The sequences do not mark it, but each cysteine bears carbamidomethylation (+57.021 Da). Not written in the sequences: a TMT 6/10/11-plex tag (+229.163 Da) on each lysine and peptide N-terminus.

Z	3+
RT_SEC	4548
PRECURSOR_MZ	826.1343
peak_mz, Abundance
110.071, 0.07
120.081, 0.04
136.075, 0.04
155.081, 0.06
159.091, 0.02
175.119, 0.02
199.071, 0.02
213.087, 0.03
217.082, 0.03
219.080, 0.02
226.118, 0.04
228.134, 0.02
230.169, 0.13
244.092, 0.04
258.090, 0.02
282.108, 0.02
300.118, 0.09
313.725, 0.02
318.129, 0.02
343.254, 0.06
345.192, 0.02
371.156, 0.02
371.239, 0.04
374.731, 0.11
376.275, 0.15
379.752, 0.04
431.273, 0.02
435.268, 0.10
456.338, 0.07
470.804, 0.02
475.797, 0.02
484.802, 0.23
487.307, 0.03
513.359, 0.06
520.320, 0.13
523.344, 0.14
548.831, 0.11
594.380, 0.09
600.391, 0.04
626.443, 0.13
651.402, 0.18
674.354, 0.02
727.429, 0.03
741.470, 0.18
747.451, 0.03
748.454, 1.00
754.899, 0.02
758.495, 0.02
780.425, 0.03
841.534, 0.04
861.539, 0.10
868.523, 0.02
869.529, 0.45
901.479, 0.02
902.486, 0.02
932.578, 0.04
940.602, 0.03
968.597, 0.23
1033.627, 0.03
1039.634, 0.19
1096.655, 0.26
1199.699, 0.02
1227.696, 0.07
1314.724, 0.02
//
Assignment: IIGLDQVAGMSETALPGAFK
Match confidence: 99%
Chemical formula: C106[13C]8H188N24[15N]2O32S; Monoisotopic mass: 2475.3813 Da; Precursor error: -0.1 ppm; Backbone bonds with an ion: 19 of 19; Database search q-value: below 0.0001; Protein match: Myosin-9 (Myh9, Q8VDD5); Protein's organism: Mus musculus; Neutral mass: 2475.381 Da; Residues the ladder does not order: none
Fragment matches: immonium F (120.081), int. PG (155.081), int. SE-H2O (199.071), int. SE (217.082), int. MS (219.080), int. PGA (226.118), int. QV (228.134), cleaved tag (230.169), int. DQ (244.092), int. SET-H2O (300.118), int. SET (318.129), b1 (343.254), y5++ (374.731), y1 (376.275), y6++ (431.273), b2 (456.338), b3 (513.359), y2 (523.344), y3 (594.380), b4 (626.443), y4 (651.402), y18+++ (674.354), b5 (741.470), y5 (748.454), y13++ (754.899), a6 (841.534), y6 (861.539), b6 (869.529), y7 (932.578), a7 (940.602), b7 (968.597), y8 (1033.627), b8 (1039.634), b9 (1096.655), a10 (1199.699), b10 (1227.696), b11 (1314.724)

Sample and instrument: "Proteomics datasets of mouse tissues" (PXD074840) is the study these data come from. Material from Mus musculus was analysed. The sample: strain: C57BL/6N; sex: male and female mixed in TMT set. Digestion of the proteins employed trypsin. Recorded with HCD fragmentation (instrument: Orbitrap Exploris 240).